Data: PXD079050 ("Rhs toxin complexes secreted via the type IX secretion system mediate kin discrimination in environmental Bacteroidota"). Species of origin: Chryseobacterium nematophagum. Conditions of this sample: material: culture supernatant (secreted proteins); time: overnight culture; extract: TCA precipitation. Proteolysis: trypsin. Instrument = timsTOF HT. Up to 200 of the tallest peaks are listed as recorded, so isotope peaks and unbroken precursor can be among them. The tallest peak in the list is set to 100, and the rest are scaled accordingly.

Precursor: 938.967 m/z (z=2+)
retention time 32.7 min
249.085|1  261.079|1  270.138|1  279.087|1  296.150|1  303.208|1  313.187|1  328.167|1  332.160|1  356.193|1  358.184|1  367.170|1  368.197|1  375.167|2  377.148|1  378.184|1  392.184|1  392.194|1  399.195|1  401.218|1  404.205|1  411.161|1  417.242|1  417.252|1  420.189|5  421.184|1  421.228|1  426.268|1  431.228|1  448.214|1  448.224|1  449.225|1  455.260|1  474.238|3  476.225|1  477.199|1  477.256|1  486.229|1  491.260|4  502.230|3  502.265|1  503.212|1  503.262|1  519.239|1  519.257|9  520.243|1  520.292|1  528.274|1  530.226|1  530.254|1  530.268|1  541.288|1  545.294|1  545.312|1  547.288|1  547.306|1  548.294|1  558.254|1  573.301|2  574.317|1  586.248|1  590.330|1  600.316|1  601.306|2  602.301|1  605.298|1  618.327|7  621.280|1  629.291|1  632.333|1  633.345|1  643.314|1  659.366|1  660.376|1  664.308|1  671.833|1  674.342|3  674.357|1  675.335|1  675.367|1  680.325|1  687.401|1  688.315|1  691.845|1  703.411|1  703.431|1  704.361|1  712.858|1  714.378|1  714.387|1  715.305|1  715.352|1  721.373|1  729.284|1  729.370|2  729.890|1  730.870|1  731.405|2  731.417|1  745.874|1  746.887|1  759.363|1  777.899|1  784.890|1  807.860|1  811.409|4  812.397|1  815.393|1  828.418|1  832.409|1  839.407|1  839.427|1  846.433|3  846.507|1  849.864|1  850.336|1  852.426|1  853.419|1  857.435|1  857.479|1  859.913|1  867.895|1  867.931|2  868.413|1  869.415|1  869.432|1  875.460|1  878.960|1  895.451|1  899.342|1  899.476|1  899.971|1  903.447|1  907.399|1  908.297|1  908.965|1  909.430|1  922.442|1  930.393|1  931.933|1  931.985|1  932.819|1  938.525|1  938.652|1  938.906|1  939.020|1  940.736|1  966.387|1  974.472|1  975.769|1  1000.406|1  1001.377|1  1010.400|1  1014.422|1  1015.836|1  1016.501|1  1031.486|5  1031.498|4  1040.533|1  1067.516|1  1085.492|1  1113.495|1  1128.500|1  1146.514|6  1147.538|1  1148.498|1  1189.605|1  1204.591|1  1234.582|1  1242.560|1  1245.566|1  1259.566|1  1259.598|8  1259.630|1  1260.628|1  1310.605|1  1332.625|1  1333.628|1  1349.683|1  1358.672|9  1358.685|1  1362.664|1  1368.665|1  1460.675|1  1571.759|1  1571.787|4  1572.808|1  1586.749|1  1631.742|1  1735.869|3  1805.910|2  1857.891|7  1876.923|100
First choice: AAYNVVLDGYHEQNGVK, 99%
Calculated mass: 1875.9115 Da
Intensity explained: 70%
Bond coverage: 15 of 16
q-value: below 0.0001
Observed mass: 1875.919 Da
Assignments: 1876.923 (p) | 519.257 (b5) | 1358.672 (y12) | 1259.598 (y11) | 618.327 (b6) | 1146.514 (y10) | 420.189 (b4) | 1031.486 (y9) | 1571.787 (y14) | 491.260 (a5) | 811.409 (y7) | 502.230 (b5-NH3) | 846.433 (b8) | 674.342 (y6) | 601.306 (b6-NH3) | 867.931 (y15(2+)) | 1805.910 (y16) | 729.370 (y13(2+)) | 731.405 (b7) | 974.472 (y8) | 417.242 (y4) | 1631.742 (b15) | 1332.625 (b12) | 528.274 (y5-NH3) | 703.411 (a7) | 714.378 (b7-NH3) | 590.330 (a6) | 545.312 (y5) | 1333.628 (b12 M+1) | 1128.500 (y10-H2O) | 903.447 (b9) | 392.194 (a4) | 1460.675 (b13) | 1242.560 (y11-NH3) | 602.301 (b11(2+)) | 875.460 (a9) | 313.187 (int. NVV) | 828.418 (b8-H2O) | 600.316 (b6-H2O) | 807.860 (b15-NH3(2+)) | 303.208 (y3) | 426.268 (int. NVVL)